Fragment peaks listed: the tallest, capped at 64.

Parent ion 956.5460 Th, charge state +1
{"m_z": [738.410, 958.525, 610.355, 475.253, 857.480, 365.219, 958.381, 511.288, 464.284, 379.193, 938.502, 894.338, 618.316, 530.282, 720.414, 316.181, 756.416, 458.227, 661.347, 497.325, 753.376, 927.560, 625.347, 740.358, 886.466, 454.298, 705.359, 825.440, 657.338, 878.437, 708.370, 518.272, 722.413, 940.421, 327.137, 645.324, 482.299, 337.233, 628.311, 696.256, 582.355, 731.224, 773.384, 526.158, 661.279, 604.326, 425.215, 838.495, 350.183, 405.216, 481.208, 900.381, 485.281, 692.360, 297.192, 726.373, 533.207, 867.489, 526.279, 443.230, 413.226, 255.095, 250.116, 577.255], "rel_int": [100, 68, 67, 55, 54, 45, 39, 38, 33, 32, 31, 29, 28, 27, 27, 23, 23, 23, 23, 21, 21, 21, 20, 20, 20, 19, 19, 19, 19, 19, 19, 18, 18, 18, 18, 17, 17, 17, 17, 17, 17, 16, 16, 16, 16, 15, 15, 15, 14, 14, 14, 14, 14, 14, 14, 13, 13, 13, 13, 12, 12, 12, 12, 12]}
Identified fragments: b4-H2O 365.219; SVQQ internal 443.230; a5 454.298; y4-NH3 458.227; b5-H2O 464.284; y4 475.253; b5 482.299; PVSVQ internal 511.288; a6 582.355; b6 610.355; y6 661.347; b7-H2O 720.414; b7 738.410; b8 825.440; y8 857.480; precursor-H2O 938.502
Leading candidate: VPVSVQQSL
ID confidence: almost certain
Protein: Programmed cell death 6-interacting protein (PDCD6IP, Q8WUM4); Protein's organism: Homo sapiens; Observed mass: 955.539 Da

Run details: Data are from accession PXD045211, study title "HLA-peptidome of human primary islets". Organism: Homo sapiens. The study asks how interferon-alpha changes the HLA class I peptide repertoire presented by pancreatic beta cells, relevant to type 1 diabetes. This dataset holds the validation arm: HLA-I-bound peptides eluted from untreated primary human islet preparations from two non-diabetic donors, each injected twice. The sample: material: pancreatic islets; clinical group: non-diabetic donor; treatment: none (untreated); extract: HLA class I-bound peptides (W6/32 immunoprecipitation). No protease digestion was performed before the peptides were measured. Acquisition was done on timsTOF SCP.